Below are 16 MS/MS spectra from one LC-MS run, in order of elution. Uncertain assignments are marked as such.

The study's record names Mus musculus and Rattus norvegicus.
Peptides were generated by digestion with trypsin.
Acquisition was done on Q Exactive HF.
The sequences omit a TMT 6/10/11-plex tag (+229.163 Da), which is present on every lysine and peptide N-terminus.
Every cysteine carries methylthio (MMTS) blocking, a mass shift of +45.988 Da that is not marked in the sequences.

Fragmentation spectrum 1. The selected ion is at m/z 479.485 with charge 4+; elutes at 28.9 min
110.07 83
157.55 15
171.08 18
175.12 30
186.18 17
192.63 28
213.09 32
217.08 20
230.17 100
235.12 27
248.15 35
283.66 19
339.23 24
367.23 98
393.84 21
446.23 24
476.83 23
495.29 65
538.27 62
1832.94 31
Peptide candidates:
- HQASESQPDAPPHER [80%]
Observed mass: 1913.911 Da
Annotation:
m/z 110.07: imm H
m/z 175.12: y1
m/z 213.09: internal PD
m/z 217.08: internal SE
m/z 230.17: whole tag
m/z 235.12: internal PH
m/z 248.15: b2 2+
m/z 283.66: b3 2+
m/z 339.23: a1
m/z 367.23: b1
m/z 495.29: b2
m/z 538.27: y4

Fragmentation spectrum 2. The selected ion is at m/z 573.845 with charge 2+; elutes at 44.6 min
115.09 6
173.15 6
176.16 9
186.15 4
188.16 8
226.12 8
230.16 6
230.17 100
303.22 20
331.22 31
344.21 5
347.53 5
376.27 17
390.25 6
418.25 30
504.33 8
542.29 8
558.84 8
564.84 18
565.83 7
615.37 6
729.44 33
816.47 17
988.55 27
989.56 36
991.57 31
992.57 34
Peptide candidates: unassigned
Observed mass: 1145.675 Da

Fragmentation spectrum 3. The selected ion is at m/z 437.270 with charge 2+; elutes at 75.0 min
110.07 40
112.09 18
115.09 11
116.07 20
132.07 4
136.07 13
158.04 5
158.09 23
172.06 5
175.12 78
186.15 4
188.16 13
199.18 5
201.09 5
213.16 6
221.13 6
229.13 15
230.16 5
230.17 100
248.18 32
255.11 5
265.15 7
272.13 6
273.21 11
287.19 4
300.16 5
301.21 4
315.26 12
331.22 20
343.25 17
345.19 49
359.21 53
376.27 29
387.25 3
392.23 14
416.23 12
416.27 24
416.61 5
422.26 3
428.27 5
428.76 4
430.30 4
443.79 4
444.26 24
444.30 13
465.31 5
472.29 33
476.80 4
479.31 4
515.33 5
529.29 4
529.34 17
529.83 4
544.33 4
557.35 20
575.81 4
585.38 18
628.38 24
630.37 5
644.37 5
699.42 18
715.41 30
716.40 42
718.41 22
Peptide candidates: no peptide assigned
Observed mass: 872.525 Da

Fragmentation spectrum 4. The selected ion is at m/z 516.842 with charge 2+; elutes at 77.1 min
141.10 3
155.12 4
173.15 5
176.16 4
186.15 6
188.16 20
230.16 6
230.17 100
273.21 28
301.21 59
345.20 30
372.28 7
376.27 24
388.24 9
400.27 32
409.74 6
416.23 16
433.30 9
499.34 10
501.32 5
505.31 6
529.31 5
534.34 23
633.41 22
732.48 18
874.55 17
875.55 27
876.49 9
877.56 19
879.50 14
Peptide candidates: none found
Observed mass: 1031.669 Da

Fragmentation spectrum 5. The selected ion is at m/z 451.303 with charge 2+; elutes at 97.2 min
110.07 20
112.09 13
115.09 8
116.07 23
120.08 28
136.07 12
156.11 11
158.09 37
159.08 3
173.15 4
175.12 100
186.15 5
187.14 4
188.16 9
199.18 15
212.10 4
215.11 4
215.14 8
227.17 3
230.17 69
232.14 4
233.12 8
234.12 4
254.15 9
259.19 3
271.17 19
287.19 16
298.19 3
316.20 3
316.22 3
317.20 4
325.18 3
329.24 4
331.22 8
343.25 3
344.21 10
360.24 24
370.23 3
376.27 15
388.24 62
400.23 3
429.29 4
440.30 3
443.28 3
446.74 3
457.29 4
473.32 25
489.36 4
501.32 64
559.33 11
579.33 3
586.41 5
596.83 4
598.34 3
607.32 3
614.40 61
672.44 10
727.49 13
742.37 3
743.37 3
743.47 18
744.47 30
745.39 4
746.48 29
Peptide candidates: no confident match
Observed mass: 900.591 Da

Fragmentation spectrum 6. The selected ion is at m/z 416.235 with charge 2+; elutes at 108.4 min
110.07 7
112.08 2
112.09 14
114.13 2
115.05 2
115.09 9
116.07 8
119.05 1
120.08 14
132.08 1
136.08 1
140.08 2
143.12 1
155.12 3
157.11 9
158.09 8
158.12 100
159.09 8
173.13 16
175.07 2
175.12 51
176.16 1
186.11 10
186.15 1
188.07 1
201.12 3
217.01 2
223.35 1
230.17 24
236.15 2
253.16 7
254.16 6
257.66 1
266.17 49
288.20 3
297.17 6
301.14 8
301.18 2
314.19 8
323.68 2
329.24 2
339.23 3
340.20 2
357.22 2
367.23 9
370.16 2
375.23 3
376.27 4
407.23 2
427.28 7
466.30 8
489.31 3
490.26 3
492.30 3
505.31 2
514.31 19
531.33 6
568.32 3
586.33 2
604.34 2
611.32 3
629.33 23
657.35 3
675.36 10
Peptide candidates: unidentified
Observed mass: 830.455 Da

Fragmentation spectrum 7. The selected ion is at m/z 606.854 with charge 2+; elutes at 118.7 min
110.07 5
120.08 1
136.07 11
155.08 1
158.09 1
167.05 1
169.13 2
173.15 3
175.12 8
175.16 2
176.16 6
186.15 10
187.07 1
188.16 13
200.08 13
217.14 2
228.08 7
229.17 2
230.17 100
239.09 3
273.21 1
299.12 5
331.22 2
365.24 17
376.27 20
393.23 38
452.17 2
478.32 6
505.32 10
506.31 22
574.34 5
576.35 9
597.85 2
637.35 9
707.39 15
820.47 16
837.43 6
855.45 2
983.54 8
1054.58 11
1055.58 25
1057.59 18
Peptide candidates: none found
Observed mass: 1211.693 Da

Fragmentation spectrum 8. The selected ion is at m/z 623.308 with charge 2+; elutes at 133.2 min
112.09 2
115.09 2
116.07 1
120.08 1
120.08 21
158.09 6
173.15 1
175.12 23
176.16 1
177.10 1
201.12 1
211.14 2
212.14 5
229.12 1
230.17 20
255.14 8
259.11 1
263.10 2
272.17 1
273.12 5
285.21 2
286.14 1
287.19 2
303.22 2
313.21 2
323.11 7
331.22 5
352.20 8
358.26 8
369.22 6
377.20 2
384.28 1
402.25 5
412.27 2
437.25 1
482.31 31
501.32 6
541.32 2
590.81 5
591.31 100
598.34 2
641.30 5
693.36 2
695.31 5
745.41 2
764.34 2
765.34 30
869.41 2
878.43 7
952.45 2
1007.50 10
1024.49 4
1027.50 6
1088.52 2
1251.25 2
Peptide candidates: not identified
Observed mass: 1244.601 Da
Part of the spectrum fits: TAVCDIPPR, 2+, precursor 623.82. Ions: y1 175.12, y2 272.17, y3 369.22, b2 402.25, y4 482.31, b3 501.32, b5 765.34, b6 878.43

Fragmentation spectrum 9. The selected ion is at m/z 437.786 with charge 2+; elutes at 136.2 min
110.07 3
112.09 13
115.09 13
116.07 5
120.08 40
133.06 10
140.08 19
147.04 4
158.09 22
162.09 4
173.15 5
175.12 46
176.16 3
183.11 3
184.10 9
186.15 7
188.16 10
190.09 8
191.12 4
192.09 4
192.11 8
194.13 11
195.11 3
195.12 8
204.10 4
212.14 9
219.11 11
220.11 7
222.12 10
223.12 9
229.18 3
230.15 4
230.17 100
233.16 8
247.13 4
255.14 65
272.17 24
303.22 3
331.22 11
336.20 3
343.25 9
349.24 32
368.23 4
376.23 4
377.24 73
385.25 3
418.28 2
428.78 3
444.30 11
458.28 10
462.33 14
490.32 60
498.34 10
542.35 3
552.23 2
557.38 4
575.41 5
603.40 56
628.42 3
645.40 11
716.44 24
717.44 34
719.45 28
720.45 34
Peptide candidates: not identified
Observed mass: 873.557 Da

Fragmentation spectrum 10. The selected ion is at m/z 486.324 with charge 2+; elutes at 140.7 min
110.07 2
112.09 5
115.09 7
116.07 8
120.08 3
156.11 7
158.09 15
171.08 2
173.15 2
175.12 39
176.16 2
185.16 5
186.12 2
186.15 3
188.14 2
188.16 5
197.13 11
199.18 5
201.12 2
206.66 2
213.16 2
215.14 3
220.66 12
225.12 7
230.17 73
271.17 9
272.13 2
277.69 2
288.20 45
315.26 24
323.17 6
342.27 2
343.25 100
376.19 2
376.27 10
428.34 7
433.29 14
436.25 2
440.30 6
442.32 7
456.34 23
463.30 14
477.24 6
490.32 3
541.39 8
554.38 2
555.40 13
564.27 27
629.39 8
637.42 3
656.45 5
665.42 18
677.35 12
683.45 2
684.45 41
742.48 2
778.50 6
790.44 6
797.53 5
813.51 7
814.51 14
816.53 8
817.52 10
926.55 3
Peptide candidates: no peptide assigned
Observed mass: 970.633 Da

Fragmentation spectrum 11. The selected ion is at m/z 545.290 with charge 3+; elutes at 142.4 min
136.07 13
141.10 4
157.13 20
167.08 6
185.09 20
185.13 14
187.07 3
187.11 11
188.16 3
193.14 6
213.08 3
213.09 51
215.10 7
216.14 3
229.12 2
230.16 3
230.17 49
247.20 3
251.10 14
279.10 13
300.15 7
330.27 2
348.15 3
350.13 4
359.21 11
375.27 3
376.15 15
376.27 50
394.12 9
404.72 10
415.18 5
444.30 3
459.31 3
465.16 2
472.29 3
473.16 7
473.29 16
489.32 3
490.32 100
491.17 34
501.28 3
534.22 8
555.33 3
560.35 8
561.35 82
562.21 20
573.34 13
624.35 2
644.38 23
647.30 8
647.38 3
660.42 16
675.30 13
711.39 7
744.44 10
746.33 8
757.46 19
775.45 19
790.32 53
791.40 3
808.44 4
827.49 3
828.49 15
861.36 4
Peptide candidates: no confident match
Observed mass: 1632.848 Da
Part of the spectrum fits: EITALAPSTM(ox)K, 3+, precursor 545.98. Ions: y1 376.27, b3 573.34, y3 624.35, b4 644.38, y4 711.39, b5 757.46, y5 808.44

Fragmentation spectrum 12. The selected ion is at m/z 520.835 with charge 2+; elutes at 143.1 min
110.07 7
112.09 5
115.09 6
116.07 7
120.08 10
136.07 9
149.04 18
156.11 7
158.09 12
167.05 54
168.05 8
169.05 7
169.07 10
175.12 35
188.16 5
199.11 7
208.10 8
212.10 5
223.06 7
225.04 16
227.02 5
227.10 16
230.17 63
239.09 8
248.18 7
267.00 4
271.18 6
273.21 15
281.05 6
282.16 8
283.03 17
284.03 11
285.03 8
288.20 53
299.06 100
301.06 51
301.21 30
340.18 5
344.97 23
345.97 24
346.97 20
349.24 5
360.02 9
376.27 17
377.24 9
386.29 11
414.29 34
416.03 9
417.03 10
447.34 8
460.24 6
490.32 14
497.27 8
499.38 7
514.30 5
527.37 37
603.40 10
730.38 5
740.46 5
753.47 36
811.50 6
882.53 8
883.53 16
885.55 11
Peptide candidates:
- ALLPELR [35%]
- AIIPELR [10%]
These differ only by I and L, which have the same mass.
Observed mass: 1039.655 Da
Annotation for the leading candidate:
m/z 112.09: imm R-NH3
m/z 158.09: y1-NH3
m/z 175.12: y1
m/z 230.17: whole tag
m/z 271.18: y2-NH3
m/z 273.21: a1
m/z 288.20: y2
m/z 301.21: b1
m/z 340.18: internal LPE
m/z 386.29: a2
m/z 414.29: b2
m/z 497.27: y4-NH3
m/z 499.38: a3
m/z 514.30: y4
m/z 527.37: b3
m/z 740.46: y6
m/z 753.47: b5

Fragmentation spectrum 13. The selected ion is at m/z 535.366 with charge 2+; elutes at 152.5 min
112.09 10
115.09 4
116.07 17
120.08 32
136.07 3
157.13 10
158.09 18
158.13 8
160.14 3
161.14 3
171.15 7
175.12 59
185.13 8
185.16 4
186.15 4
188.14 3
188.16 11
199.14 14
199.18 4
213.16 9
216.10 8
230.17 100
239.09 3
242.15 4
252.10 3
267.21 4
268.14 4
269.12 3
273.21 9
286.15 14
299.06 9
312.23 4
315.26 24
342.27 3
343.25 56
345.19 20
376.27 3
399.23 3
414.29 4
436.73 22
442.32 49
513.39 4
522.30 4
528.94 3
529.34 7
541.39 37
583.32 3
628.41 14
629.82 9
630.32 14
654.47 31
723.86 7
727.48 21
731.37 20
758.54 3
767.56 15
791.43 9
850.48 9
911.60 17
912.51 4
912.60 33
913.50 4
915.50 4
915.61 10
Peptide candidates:
- IVVLLQR [45%]
- LVVLLQR [45%]
These differ only by I and L, which have the same mass.
Observed mass: 1068.717 Da
Annotation for the leading candidate:
m/z 112.09: imm R-NH3
m/z 158.09: y1-NH3
m/z 171.15: internal VV-CO
m/z 175.12: y1
m/z 185.16: internal VL-CO
m/z 199.14: internal VV
m/z 213.16: internal VL
m/z 230.17: whole tag
m/z 242.15: internal LQ
m/z 286.15: y2-NH3
m/z 312.23: internal VVL
m/z 315.26: a1
m/z 343.25: b1
m/z 399.23: y3-NH3
m/z 442.32: b2
m/z 513.39: a3
m/z 529.34: y4
m/z 541.39: b3
m/z 628.41: y5
m/z 654.47: b4
m/z 727.48: y6
m/z 767.56: b5

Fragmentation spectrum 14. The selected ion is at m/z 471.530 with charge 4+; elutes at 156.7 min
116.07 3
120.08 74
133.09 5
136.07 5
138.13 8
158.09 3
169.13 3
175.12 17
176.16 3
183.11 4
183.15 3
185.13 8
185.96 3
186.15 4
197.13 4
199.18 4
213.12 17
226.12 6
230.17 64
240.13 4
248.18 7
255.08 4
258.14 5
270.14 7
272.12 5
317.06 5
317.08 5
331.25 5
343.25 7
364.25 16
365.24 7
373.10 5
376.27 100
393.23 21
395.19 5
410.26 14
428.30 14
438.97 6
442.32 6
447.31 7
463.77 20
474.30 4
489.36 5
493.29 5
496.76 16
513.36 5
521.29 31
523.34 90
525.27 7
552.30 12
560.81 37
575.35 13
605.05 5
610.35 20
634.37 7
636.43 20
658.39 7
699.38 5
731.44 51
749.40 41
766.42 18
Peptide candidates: no confident match
Observed mass: 1882.091 Da

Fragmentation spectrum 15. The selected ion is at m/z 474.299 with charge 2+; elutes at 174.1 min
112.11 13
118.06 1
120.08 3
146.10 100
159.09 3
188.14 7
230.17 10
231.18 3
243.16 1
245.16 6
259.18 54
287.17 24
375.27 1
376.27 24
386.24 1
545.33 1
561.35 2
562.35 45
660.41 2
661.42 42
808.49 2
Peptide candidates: none found
Observed mass: 946.583 Da

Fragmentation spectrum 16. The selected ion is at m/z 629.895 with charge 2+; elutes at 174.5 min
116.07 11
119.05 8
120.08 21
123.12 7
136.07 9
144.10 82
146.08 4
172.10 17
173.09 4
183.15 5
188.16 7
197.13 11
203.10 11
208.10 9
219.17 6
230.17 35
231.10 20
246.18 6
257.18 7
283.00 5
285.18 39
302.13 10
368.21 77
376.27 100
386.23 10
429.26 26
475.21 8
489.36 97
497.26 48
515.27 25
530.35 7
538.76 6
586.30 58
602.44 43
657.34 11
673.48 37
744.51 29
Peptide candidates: unknown
Observed mass: 1257.775 Da